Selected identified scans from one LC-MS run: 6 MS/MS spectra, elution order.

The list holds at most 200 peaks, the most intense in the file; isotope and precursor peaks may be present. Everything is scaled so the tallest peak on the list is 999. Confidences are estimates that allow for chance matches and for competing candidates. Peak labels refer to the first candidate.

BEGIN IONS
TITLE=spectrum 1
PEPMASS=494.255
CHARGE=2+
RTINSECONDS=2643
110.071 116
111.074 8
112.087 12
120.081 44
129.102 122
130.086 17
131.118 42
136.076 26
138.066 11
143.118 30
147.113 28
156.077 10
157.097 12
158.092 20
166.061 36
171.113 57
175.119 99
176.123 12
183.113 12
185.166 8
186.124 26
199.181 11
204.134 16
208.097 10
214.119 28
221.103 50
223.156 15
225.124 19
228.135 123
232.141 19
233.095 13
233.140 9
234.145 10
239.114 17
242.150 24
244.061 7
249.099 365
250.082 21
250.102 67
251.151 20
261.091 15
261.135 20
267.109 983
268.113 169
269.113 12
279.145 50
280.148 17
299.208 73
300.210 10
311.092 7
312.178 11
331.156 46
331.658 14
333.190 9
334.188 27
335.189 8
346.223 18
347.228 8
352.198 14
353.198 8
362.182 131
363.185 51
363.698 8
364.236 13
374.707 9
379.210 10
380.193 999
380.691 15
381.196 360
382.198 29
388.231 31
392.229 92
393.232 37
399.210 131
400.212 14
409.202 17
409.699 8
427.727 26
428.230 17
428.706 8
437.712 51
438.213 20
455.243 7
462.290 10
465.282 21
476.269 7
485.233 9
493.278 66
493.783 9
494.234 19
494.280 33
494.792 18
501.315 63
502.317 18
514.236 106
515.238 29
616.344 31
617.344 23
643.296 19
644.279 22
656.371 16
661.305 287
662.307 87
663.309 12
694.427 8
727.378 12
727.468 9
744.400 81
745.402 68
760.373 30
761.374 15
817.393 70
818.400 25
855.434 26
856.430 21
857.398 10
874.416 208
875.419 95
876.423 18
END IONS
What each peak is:
imm(H) 110.071
imm(H) isotope 111.074
imm(R-17) 112.087
imm(F) 120.081
a2 143.118
y1-17 158.092
b2 171.113
y1 175.119
y1 isotope 176.123
GGV internal 214.119
b3 228.135
y2 312.178
y5^2+ 331.156
y5^2+ isotope 331.658
y3 399.210
y3 isotope 400.212
y7^2+ 409.202
y8-18^2+ 428.706
y8^2+ 437.712
y8^2+ isotope 438.213
y4 514.236
y4 isotope 515.238
y5-18 643.296
y5-17 644.279
y5 661.305
y5 isotope 662.307
y5 2nd isotope 663.309
y6 760.373
y6 isotope 761.374
y7 817.393
y7 isotope 818.400
y8-17 857.398
y8 874.416
y8 isotope 875.419
y8 2nd isotope 876.423
Candidate peptides:
  LGGVFDSHR	high, 99%
Bonds covered: 8 of 8 | Precursor neutral mass: 986.495 Da

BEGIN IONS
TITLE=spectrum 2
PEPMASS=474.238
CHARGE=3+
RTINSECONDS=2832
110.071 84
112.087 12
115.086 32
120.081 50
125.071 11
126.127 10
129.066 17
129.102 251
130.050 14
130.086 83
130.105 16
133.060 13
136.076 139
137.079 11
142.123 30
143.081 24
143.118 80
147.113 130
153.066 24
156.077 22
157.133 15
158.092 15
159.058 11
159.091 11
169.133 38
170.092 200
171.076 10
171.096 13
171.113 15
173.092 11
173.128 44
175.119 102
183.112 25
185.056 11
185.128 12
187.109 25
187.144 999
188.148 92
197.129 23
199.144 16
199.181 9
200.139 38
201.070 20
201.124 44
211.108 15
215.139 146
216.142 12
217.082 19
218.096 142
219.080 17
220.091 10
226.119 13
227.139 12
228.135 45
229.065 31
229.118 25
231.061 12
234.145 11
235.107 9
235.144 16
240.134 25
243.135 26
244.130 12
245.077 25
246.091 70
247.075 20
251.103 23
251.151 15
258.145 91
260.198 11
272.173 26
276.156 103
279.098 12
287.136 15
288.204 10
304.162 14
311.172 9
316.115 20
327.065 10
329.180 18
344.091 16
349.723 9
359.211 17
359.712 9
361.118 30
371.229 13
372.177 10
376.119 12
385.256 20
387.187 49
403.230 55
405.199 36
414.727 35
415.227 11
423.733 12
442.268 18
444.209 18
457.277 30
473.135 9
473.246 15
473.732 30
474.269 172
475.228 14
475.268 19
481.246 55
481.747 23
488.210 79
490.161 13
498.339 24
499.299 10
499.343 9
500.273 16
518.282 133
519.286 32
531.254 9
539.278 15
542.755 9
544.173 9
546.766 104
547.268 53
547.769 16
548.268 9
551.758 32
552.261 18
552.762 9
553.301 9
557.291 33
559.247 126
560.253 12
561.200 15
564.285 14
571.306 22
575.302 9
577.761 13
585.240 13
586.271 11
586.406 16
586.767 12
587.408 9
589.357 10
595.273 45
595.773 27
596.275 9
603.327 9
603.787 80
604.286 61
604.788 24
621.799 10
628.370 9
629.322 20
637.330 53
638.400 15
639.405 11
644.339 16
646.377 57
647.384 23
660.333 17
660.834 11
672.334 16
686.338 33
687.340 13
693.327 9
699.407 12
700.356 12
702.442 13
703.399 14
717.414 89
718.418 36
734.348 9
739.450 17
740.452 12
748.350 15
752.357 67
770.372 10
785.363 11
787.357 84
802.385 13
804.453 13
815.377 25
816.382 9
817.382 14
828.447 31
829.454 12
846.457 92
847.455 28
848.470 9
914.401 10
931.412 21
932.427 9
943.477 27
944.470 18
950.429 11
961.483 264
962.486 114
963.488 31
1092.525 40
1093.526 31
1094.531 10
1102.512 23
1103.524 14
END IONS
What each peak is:
y1-18 129.102
y1-17 130.086
y1-18 isotope 130.105
y1 147.113
a2 187.144
a2 isotope 188.148
b2-18 197.129
AK internal 200.139
b2 215.139
b2 isotope 216.142
DE-28 internal 217.082
NM-28 internal 218.096
MD-28 internal 219.080
LN internal 228.135
LE internal 243.135
DE internal 245.077
NM internal 246.091
MD internal 247.075
y2-18 258.145
y2 276.156
b3-18 311.172
DEA internal 316.115
b3 329.180
y6^2+ 359.211
y6^2+ isotope 359.712
NMD internal 361.118
KLE internal 371.229
LEE internal 372.177
MDE internal 376.119
y3-18 387.187
y3 405.199
y7-18^2+ 414.727
y7-18^2+ isotope 415.227
y7^2+ 423.733
EAKL internal 442.268
DEAK internal 444.209
y8^2+ 481.246
y8^2+ isotope 481.747
NMDE internal 490.161
y4-18 500.273
y4 518.282
y4 isotope 519.286
y9^2+ 546.766
y9^2+ isotope 547.268
y9^2+ 2nd isotope 547.769
y9^2+ 3rd isotope 548.268
y10-17^2+ 595.273
y10-17^2+ isotope 595.773
y10-17^2+ 2nd isotope 596.275
y10^2+ 603.787
y10^2+ isotope 604.286
y10^2+ 2nd isotope 604.788
y5-18 628.370
y5 646.377
y5 isotope 647.384
y11^2+ 660.333
y11^2+ isotope 660.834
y6-18 699.407
y6 717.414
y6 isotope 718.418
y7-18 828.447
y7-18 isotope 829.454
y7 846.457
y7 isotope 847.455
y8-18 943.477
y8 961.483
y8 isotope 962.486
y8 2nd isotope 963.488
y9 1092.525
y9 isotope 1093.526
y9 2nd isotope 1094.531
Candidate peptides:
  TLNMDEAKLEEK	high, 99%
Bonds covered: 11 of 11 | Precursor neutral mass: 1419.692 Da
Likely interfering peptide: SREDAIDYAVER/3 at m/z 475.23, with y1 175.119, y2 304.162, y3 403.230, y4 474.269, b4 488.210, b5 559.247, y5 637.330, b6 672.334, y6 752.357, b7 787.357

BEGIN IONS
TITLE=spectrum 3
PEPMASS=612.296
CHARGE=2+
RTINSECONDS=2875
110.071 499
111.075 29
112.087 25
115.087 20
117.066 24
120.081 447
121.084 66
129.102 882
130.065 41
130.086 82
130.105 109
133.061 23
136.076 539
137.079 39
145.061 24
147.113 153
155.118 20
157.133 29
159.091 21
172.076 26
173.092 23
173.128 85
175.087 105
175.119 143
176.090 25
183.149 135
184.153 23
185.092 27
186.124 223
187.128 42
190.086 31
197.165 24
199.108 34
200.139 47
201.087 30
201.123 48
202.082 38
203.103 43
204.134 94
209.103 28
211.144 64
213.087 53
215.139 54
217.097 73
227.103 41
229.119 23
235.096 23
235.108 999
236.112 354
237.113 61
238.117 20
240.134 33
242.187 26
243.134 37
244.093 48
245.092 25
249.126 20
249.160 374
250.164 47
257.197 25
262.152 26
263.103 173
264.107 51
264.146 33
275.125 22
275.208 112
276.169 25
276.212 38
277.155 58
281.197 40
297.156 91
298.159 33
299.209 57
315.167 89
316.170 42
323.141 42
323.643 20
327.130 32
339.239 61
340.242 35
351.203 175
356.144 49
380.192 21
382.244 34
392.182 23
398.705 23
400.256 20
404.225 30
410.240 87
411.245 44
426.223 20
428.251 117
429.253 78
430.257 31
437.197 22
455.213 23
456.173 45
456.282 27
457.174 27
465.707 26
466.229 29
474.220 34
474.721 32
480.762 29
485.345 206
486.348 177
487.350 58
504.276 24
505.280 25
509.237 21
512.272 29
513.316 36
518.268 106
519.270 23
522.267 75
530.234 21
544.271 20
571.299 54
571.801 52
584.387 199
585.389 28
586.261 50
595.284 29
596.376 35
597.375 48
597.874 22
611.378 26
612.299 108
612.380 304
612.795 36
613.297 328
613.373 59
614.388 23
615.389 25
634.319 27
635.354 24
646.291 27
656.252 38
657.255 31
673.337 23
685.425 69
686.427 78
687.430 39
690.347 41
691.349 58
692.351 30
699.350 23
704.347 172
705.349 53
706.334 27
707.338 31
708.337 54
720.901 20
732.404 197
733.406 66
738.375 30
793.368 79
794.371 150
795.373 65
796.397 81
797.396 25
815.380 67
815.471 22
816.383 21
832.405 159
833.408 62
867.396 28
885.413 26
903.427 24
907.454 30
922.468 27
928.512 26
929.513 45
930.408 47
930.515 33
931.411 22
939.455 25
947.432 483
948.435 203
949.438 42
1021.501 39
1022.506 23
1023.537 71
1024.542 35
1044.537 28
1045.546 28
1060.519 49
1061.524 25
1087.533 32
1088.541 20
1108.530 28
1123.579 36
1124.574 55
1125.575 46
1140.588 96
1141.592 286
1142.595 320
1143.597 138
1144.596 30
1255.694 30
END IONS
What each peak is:
imm(R-17) 112.087
imm(Y) 136.076
imm(Y) isotope 137.079
imm(W) 159.091
y1 175.119
a2 249.160
a2 isotope 250.164
y2 276.169
b2 277.155
b3 392.182
y3 404.225
y7-17^2+ 465.707
y7^2+ 474.220
y7^2+ isotope 474.721
y4 518.268
y4 isotope 519.270
WNQT internal 530.234
y5 704.347
y5 isotope 705.349
y6-17 815.380
y6-17 isotope 816.383
y6 832.405
y6 isotope 833.408
b7-18 930.408
b7-18 isotope 931.411
y7 947.432
y7 isotope 948.435
y7 2nd isotope 949.438
y8 1060.519
y8 isotope 1061.524
Candidate peptides:
  YIDQWNQTR	high, 99%
Bonds covered: 8 of 8 | Precursor neutral mass: 1222.577 Da

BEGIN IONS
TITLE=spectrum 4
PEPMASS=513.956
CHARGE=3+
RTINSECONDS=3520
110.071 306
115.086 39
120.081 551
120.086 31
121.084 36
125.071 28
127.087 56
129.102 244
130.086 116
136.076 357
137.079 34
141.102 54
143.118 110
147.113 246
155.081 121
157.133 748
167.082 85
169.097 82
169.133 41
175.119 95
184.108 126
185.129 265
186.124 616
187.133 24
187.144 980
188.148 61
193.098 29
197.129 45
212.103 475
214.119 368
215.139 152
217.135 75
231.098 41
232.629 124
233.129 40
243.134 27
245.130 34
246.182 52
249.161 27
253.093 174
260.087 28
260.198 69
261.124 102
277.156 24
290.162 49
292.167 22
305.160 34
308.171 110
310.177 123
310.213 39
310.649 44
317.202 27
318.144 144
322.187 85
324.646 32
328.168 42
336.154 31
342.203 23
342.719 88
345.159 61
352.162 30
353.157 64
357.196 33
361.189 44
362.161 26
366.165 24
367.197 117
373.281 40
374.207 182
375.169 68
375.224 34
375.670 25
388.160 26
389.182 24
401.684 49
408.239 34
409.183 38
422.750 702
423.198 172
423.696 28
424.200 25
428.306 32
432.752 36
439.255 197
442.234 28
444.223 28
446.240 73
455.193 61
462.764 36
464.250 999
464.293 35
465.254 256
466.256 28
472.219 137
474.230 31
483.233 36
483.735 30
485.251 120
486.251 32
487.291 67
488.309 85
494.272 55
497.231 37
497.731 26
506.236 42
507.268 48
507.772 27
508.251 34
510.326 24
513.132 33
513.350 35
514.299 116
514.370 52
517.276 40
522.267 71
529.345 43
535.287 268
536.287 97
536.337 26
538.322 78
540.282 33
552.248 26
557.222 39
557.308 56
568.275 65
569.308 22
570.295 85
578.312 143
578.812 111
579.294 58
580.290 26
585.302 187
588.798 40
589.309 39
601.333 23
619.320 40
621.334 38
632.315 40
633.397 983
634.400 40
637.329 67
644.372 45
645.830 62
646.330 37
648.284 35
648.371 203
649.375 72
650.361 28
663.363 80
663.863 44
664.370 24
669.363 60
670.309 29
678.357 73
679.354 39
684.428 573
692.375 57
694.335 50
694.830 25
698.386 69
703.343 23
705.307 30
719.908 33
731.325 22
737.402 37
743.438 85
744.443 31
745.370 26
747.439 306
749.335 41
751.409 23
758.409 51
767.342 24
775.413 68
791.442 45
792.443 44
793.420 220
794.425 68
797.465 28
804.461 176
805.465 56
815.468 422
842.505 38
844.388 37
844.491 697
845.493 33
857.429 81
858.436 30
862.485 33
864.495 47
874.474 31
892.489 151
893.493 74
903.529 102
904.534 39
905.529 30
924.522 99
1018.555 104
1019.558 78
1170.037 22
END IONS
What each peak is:
imm(H) 110.071
y1-18 129.102
y1-17 130.086
imm(Y) 136.076
imm(Y) isotope 137.079
y1 147.113
a2 187.144
a2 isotope 188.148
b2-18 197.129
b2 215.139
y4^2+ 232.629
y4^2+ isotope 233.129
y2-18 292.167
GLH internal 308.171
y2 310.177
PGY internal 318.144
HDV internal 352.162
y3 367.197
APGY internal 389.182
HDVG internal 409.183
GLHD internal 423.198
GLHD internal isotope 424.200
y4-18 446.240
y4 464.250
y4 isotope 465.254
y4 2nd isotope 466.256
y5 535.287
y5 isotope 536.287
y11-18^2+ 569.308
y11^2+ 578.312
y11^2+ isotope 578.812
b6-18 619.320
b6 637.329
y6 648.371
y6 isotope 649.375
y13^2+ 663.363
y13^2+ isotope 663.863
y13^2+ 2nd isotope 664.370
y14^2+ 719.908
y7 747.439
b8-18 775.413
b8 793.420
b8 isotope 794.425
y8 804.461
y8 isotope 805.465
a9 864.495
b9-18 874.474
b9 892.489
b9 isotope 893.493
y9 903.529
y9 isotope 904.534
y10 1018.555
y10 isotope 1019.558
Candidate peptides:
  TLGLHDVGVLAPGYK	high, 99%
Bonds covered: 13 of 14 | Precursor neutral mass: 1538.846 Da

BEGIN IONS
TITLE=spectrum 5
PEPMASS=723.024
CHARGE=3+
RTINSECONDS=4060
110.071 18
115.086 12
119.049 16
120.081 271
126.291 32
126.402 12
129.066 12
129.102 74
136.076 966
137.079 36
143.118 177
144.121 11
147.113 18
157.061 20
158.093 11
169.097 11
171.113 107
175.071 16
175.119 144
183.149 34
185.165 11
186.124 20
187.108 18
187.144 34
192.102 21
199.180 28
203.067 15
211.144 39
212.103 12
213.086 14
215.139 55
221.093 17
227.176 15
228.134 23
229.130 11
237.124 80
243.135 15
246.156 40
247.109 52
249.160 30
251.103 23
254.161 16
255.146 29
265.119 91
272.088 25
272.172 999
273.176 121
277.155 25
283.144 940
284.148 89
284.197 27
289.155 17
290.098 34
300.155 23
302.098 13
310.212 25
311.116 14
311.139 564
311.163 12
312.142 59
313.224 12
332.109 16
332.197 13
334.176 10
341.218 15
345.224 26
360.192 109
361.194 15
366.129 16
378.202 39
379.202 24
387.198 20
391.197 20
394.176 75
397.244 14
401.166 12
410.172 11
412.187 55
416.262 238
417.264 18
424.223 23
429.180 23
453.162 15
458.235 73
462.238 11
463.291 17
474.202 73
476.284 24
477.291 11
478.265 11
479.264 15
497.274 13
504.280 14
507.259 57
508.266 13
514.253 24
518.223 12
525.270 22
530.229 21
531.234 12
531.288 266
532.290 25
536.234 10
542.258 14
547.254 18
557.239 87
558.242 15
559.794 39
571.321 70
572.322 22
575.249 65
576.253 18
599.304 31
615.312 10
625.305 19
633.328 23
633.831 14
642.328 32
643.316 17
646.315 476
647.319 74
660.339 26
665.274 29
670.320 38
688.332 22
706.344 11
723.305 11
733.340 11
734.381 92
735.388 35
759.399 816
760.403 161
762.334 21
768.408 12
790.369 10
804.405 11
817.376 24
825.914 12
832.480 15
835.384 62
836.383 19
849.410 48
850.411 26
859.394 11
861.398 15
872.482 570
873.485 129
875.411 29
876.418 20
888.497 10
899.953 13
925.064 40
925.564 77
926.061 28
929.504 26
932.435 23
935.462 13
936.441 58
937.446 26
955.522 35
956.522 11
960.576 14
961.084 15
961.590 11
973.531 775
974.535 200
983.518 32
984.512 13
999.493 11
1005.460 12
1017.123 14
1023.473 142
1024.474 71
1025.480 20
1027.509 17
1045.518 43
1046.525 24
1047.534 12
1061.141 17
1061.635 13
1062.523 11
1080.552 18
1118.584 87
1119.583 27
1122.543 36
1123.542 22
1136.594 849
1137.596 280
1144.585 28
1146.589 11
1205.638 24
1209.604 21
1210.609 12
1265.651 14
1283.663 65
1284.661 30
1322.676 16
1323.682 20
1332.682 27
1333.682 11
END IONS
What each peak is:
imm(Y) 136.076
imm(Y) isotope 137.079
a2 143.118
a2 isotope 144.121
y1-17 158.093
b2 171.113
y1 175.119
y2-18 254.161
y2-17 255.146
SSD-18 internal 272.088
y2 272.172
y2 isotope 273.176
y5-18^2+ 277.155
b3 284.197
SSD internal 290.098
IAD internal 300.155
PLV internal 310.212
a4 313.224
SDE internal 332.109
LGY internal 334.176
b4 341.218
YSD internal 366.129
y3 387.198
PLVS internal 397.244
SSDY internal 453.162
y4 458.235
a5 476.284
a5 isotope 477.291
b5 504.280
y5 571.321
y5 isotope 572.322
PLVSSD internal 599.304
b7-18 688.332
b7 706.344
y6 734.381
y6 isotope 735.388
b8-18 817.376
b8 835.384
b8 isotope 836.383
y7 849.410
y7 isotope 850.411
b9 932.435
y8 936.441
y8 isotope 937.446
y9-18 1005.460
y9 1023.473
y9 isotope 1024.474
y9 2nd isotope 1025.480
b10-18 1027.509
b10 1045.518
b10 isotope 1046.525
b10 2nd isotope 1047.534
y10 1122.543
y10 isotope 1123.542
b11 1144.585
y12 1332.682
y12 isotope 1333.682
Candidate peptides:
  GILGYSDEPLVSSDYIADPR	high, 99%
Bonds covered: 17 of 19 | Precursor neutral mass: 2166.050 Da

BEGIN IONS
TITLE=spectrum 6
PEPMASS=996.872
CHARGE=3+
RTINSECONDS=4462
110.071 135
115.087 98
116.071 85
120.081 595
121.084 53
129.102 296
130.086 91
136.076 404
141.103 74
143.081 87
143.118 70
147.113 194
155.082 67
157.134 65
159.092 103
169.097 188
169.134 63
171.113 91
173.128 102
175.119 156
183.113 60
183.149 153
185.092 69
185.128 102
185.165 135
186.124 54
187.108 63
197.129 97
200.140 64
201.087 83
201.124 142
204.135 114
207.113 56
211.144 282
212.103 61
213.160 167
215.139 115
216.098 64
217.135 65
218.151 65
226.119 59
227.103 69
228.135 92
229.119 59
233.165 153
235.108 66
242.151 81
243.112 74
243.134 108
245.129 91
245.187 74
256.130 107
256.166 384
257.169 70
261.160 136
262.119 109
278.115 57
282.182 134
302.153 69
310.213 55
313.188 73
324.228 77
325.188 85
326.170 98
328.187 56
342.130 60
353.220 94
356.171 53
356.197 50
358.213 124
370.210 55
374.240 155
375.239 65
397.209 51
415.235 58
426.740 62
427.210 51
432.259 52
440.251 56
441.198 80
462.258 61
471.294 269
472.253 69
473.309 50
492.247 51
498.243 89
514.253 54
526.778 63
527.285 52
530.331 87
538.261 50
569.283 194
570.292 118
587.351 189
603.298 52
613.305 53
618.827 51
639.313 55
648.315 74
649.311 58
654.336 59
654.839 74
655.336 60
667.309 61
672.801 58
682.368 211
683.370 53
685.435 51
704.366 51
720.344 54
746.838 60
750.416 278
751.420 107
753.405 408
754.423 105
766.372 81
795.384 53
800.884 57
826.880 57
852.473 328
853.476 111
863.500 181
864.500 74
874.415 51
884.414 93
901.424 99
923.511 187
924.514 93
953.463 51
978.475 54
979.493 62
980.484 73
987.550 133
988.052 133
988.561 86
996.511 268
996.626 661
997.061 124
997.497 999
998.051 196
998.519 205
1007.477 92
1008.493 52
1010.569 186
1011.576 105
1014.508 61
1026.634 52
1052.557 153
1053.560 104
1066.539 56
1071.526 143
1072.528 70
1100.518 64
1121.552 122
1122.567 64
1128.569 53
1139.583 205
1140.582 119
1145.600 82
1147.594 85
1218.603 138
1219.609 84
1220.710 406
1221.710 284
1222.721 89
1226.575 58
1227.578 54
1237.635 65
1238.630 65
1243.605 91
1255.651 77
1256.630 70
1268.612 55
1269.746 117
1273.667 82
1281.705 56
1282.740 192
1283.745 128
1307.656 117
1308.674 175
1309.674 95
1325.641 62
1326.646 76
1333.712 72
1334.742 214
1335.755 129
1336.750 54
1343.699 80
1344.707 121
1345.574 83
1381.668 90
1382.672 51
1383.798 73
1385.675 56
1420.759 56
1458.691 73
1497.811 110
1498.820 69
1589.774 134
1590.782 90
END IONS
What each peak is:
imm(H) 110.071
AA-28 internal 115.087
imm(F) 120.081
imm(F) isotope 121.084
y1-18 129.102
y1-17 130.086
imm(Y) 136.076
PA-28 internal 141.103
AA internal 143.081
AV-28 internal 143.118
y1 147.113
AL-28 internal 157.134
PA internal 169.097
AV internal 171.113
PL-28 internal 183.149
SP internal 185.092
AL internal 185.128
y2-18 186.124
y2-17 187.108
AE internal 201.087
y2 204.135
AY-28 internal 207.113
PL internal 211.144
NP internal 212.103
GLG internal 228.135
LF-28 internal 233.165
AY internal 235.108
AVA internal 242.151
SPA internal 256.130
AAL internal 256.166
AAL internal isotope 257.169
LF internal 261.160
YN internal 278.115
PAL internal 282.182
NPL internal 325.188
PALA internal 353.220
b3 356.171
PLF internal 358.213
y4 374.240
b9^2+ 426.740
b4 427.210
b10^2+ 462.258
PLFI internal 471.294
NPLF internal 472.253
y5 473.309
b5 498.243
b11^2+ 526.778
b11^2+ isotope 527.285
y6 530.331
b6 569.283
y7 587.351
b13^2+ 618.827
b14^2+ 654.336
b14^2+ isotope 654.839
b14^2+ 2nd isotope 655.336
b7 682.368
b7 isotope 683.370
y8 750.416
y8 isotope 751.420
b8 753.405
b9 852.473
b9 isotope 853.476
y9 863.500
y9 isotope 864.500
b10 923.511
b10 isotope 924.514
y10 1010.569
y10 isotope 1011.576
b11 1052.557
b11 isotope 1053.560
b12 1139.583
b12 isotope 1140.582
y12 1220.710
y12 isotope 1221.710
y12 2nd isotope 1222.721
y26^2+ 1281.705
y13 1334.742
y13 isotope 1335.755
y13 2nd isotope 1336.750
b15 1420.759
y14 1497.811
y14 isotope 1498.820
Candidate peptides:
  FAHAAALAVAESPALAYNPLFIYGGVGLGK	high, 99%
Bonds covered: 25 of 29 | Precursor neutral mass: 2987.594 Da

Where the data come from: Proteolysis was carried out with trypsin. Spectra were acquired by HCD fragmentation; the instrument was Orbitrap Exploris 480.